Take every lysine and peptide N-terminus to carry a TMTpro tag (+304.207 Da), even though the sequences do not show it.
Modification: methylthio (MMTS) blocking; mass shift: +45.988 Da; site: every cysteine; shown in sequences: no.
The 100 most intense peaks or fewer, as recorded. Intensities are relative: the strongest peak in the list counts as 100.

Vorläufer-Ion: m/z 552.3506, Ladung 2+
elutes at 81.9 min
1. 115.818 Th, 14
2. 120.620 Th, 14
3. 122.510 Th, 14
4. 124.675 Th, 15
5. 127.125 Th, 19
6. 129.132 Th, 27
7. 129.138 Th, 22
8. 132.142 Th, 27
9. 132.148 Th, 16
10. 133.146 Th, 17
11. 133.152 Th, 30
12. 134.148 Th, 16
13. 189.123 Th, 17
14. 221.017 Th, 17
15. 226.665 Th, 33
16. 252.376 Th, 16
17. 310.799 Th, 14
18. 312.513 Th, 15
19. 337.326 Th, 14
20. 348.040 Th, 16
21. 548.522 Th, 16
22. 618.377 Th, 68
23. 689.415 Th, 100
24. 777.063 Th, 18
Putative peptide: VVDAILGL, 45%; else none of these, 55%
Observed mass: 1102.687 Da
Ions assigned:
  127.125 tag reporter
  129.132 tag reporter
  129.138 tag reporter
  132.142 tag reporter
  132.148 tag reporter
  133.146 tag reporter
  133.152 tag reporter
  134.148 tag reporter
  189.123 y2
  618.377 b3
  689.415 b4

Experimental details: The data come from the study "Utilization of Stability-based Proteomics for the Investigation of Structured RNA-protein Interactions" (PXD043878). The sample material stems from Homo sapiens. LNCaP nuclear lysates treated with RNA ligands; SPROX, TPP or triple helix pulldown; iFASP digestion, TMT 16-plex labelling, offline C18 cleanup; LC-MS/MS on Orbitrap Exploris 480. Sample conditions: strain: LNCaP; material: nuclear lysate. Enzyme used for proteolysis: trypsin. How were the spectra acquired? On Orbitrap Exploris 480, using HCD.